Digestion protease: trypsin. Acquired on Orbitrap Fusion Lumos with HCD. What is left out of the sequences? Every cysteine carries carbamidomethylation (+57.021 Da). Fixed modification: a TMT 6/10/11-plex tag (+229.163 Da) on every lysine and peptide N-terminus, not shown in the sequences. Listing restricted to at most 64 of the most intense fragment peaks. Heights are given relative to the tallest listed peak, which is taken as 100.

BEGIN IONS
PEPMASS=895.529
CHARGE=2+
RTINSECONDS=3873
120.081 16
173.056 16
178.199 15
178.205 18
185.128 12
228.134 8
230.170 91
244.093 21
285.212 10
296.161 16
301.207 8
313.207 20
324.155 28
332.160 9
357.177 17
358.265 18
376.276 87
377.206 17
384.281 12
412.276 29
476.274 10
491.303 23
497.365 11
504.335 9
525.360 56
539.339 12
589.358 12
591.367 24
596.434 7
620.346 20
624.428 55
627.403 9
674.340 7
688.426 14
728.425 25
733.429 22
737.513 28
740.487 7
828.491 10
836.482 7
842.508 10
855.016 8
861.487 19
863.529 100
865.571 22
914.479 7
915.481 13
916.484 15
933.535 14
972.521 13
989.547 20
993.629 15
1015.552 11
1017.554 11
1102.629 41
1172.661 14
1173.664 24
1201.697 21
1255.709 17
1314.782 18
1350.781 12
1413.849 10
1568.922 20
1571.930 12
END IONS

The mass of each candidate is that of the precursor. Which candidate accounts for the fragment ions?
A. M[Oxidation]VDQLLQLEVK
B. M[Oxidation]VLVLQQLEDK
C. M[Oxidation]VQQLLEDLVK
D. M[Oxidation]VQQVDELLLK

Option B. b and y ions with a match: 5 for A, 14 for B, 5 for C and 5 for D.

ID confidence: secure, 99%
Annotated peaks:
precursor-CH4SO 2+	863.53
tag ion	230.17
y1	376.28
b3-CH4SO	525.36
b4-CH4SO	624.43
y7	1102.63
b2-CH4SO	412.28
b5-CH4SO	737.51
y2	491.30
b6-CH4SO	865.57
y4	733.43
y8	1201.70
y6	989.55
y3	620.35
y5	861.49
y9	1314.78
y1-H2O	358.27
b1	377.21
b7-CH4SO	993.63
b4	688.43
y6-NH3	972.52
b10-CH4SO	1350.78
b3	589.36
b2	476.27
y10	1413.85